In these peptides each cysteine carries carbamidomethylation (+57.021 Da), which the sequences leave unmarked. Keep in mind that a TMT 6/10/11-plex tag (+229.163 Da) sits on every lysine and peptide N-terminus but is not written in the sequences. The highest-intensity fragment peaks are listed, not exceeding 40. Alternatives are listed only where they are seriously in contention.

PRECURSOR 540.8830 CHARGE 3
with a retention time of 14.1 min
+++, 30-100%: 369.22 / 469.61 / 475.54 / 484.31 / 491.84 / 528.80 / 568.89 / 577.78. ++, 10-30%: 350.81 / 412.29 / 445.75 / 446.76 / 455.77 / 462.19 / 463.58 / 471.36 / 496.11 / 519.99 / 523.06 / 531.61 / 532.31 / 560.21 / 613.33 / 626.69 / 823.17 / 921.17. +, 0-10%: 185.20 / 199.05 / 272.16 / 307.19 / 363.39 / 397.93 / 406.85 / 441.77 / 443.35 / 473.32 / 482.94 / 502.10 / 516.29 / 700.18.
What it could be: {"IS(+79.97)DS(+79.97)ESEDPPR": "more likely than not", "IS(+79.97)DSES(+79.97)EDPPR": "less likely", "ISDS(+79.97)ES(+79.97)EDPPR": "less likely"}
The doubt is over which residue is modified.
Protein: Protein IWS1 homolog (IWS1, Q96ST2)
Measured neutral mass: 1619.627 Da
Interpreted peaks (best match): y3++ at 185.20; y2 at 272.16; y5++ at 307.19; y6++ at 350.81; y3 at 369.22; b2-H3PO4 or b5-H3PO4++ at 412.29; b6-H3PO4++ at 455.77; y4 at 484.31; b7-H2O++ at 560.21; b7++ at 568.89; b8-H3PO4++ at 577.78; y5 at 613.33; b8++ or b9-H3PO4++ at 626.69; y6 at 700.18; b5 at 921.17

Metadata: The sample was taken from Homo sapiens. Experimental condition: strain: HEK293T; material: cells; extract: phosphopeptide enrichment (Fe-NTA); fraction: 2. The protease here was trypsin. The instrument was Orbitrap Fusion Lumos, and the fragmentation method was CID. Fragment m/z values are accurate only to about 0.5.